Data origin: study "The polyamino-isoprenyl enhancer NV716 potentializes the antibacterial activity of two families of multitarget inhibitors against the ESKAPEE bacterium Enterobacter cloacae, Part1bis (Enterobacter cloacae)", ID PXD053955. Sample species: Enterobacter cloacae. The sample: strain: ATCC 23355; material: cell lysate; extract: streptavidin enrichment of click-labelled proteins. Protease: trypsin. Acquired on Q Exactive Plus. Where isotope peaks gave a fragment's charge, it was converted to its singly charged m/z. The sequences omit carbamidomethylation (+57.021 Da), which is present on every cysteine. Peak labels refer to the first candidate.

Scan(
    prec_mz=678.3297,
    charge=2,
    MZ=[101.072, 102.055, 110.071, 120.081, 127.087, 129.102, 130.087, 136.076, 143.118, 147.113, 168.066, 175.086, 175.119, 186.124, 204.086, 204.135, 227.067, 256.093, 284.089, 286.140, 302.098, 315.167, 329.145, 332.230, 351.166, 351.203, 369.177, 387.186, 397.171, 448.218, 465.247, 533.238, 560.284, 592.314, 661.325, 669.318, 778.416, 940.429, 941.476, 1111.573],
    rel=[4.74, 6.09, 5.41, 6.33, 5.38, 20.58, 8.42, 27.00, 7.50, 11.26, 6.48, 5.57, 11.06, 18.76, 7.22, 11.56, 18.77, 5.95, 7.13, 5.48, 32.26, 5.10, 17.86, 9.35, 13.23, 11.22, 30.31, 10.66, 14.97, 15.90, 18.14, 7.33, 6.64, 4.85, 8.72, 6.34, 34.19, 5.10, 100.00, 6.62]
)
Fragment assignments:
147.113	y1 +K
332.230	y3 +GK
592.314	y5 +ME
778.416	y7 +VS
941.476	y8 +Y
1111.573	y10 +GI
302.098	b3 +EDG
129.102	y1-H2O
130.087	y1-NH3
227.067	b2-H2O
284.089	b3-H2O
397.171	b4-H2O
102.055	a1
669.318	prec-H2O^2
186.124	int(GK)
286.140	int(DGI)
315.167	int(EGK)
136.076	imm Y
Sequence: EDGIYVSMEGKK (high)
Chemical formula: C58H94N14O21S
Calculated mass: 1354.6439 Da
Precursor error: +0.7 ppm
Backbone bonds with an ion: 7 of 11
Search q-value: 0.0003
Neutral mass: 1354.645 Da
Residues whose order the peaks leave open: E1-D2, V6-S7, M8-E9, G10-K11